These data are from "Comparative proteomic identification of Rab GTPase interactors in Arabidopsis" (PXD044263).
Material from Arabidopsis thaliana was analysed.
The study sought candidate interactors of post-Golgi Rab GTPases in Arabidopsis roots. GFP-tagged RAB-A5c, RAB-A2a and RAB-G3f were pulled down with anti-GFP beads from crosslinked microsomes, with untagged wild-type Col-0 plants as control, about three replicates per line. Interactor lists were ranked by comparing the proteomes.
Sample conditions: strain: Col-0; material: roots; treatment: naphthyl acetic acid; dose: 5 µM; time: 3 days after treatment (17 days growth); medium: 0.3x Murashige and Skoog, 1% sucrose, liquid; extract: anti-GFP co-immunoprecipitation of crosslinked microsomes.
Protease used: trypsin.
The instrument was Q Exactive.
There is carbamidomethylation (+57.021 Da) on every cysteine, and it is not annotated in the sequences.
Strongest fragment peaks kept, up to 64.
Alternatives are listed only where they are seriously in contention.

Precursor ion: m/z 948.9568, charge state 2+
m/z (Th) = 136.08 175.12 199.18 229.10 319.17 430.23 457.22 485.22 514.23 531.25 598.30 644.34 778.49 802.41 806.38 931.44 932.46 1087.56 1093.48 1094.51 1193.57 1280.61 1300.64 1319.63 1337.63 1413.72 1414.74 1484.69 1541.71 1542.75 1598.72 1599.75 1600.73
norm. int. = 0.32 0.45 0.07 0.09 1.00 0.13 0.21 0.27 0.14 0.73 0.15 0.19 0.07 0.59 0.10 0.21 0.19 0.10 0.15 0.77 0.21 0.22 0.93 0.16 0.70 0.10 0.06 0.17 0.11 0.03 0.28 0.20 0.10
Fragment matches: 175.12 y(1); 319.17 y(3); 531.25 y(5); 644.34 y(6); 802.41 y(8); 931.44 y(9); 1094.51 y(10); 1193.57 y(11); 1280.61 y(12); 1337.63 y(13); 1484.69 y(14); 1541.71 y(15); 514.23 y(5)-NH3; 457.22 y(9)-H2O++; 1319.63 y(13)-H2O; 136.08 imm. Y
ID: LGQGGFGSVYEGTLPDGSR
Estimated confidence: confident, 99%
Formula: C82H125N23O29 | Theoretical neutral mass: 1895.9014 Da | Mass error: -1.2 ppm | Explained intensity: 67% | Bond coverage: 12 of 18 | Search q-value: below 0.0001 | Stretches of unproven order: L1-G4, G12-T13, P15-D16, G17-S18